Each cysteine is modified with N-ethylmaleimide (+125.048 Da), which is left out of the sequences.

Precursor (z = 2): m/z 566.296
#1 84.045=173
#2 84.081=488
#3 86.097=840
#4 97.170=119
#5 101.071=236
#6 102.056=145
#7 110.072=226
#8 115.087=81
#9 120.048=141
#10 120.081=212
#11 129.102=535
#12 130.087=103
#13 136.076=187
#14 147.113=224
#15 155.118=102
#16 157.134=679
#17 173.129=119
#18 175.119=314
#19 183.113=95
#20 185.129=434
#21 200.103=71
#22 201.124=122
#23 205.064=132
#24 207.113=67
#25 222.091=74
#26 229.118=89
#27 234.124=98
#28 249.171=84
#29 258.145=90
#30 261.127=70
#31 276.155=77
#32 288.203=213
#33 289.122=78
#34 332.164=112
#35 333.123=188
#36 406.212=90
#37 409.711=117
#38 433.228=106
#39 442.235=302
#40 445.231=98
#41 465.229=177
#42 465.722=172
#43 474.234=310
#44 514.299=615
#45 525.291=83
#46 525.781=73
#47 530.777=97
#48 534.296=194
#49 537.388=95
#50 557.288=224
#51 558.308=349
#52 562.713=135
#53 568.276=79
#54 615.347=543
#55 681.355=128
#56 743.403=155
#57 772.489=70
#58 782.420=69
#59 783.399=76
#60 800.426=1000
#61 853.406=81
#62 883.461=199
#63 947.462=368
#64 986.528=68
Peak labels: 175.119 y1+ +R | 288.203 y2+ +L | 514.299 y4+ +PE | 615.347 y5+ +T | 743.403 y6+ +Q | 800.426 y7+ +G | 947.462 y8+ +M(ox) | 474.234 y8++ | 530.777 y9++ +L | 185.129 b2+ +AL | 332.164 b3+ +M(ox) | 782.420 y7-H2O+ | 783.399 y7-NH3+ | 883.461 y8-CH4SO+ | 442.235 y8-CH4SO++ | 465.229 y8-H2O++ | 465.722 y8-NH3++ | 157.134 a2+ | 534.296 prec-CH4SO++ | 557.288 prec-H2O++ | 205.064 internal M(ox)G | 261.127 internal LM(ox) | 333.123 internal M(ox)GQ | 84.045 imm. E-H2O | 86.097 imm. L/I | 101.071 imm. Q | 102.056 imm. E
Top hit: ALM(ox)GQTPELR
Posterior probability: 99%
Alternatives: -
Elemental formula: C47H82N14O16S
Backbone bonds with an ion: 8 of 9
From protein: HEAT repeat-containing protein 5A (Heatr5, A0A0B4KGF6)
Location: 2117-2126
Protein's organism: Drosophila melanogaster
Measured neutral mass: 1130.577 Da

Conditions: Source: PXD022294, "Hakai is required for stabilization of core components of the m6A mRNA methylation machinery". Organism of origin: Drosophila melanogaster. Recorded for this sample: strain: S2R+; material: cells; genotype: control knockdown (lacZ dsRNA). The peptides come from proteins digested with trypsin. The instrument was Q Exactive Plus, and the fragmentation method was HCD.